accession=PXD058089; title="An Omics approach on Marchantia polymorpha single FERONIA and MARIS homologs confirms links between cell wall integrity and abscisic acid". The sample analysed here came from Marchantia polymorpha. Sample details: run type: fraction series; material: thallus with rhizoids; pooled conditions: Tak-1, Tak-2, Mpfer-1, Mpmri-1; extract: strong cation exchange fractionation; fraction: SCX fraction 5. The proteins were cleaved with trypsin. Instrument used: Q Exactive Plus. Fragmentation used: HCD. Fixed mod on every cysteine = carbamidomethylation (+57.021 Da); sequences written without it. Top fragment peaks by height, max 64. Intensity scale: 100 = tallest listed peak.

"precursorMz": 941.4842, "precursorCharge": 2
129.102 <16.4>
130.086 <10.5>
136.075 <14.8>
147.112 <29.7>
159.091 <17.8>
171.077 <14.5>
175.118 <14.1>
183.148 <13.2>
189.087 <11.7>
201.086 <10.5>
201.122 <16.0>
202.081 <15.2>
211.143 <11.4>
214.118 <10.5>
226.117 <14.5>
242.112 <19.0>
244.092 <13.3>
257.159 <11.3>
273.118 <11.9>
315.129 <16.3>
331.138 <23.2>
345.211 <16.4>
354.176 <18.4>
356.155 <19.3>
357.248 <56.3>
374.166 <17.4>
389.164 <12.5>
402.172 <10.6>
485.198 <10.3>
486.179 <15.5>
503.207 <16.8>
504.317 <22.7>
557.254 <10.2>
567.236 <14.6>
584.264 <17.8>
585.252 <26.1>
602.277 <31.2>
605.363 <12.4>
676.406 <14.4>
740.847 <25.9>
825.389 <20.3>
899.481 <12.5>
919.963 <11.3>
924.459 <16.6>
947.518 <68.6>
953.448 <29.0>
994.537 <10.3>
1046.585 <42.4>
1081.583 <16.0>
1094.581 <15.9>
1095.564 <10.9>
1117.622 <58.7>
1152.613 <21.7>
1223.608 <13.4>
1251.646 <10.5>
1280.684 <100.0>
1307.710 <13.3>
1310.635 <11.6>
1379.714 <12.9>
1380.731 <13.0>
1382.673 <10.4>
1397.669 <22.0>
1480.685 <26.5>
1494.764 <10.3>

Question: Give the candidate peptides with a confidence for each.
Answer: TSAENVYAVGDVATFPLK (99%)

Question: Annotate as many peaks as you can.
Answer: [(1280.684, "y12+"), (947.518, "y9+"), (1117.622, "y11+"), (357.248, "y3+"), (1046.585, "y10+"), (602.277, "b6+"), (147.112, "y1+"), (585.252, "b6-NH3+"), (504.317, "y4+"), (242.112, "b3-H2O+"), (584.264, "b6-H2O+"), (503.207, "b5+"), (129.102, "y1-H2O+"), (315.129, "internal AEN"), (486.179, "b5-NH3+"), (136.075, "immonium Y"), (171.077, "b2-H2O+"), (676.406, "y6+"), (244.092, "internal EN"), (183.148, "internal PL-CO"), (389.164, "b4+"), (605.363, "y5+"), (189.087, "b2+"), (211.143, "internal PL"), (214.118, "internal NV"), (201.086, "internal AE"), (130.086, "y1-NH3+"), (485.198, "b5-H2O+")]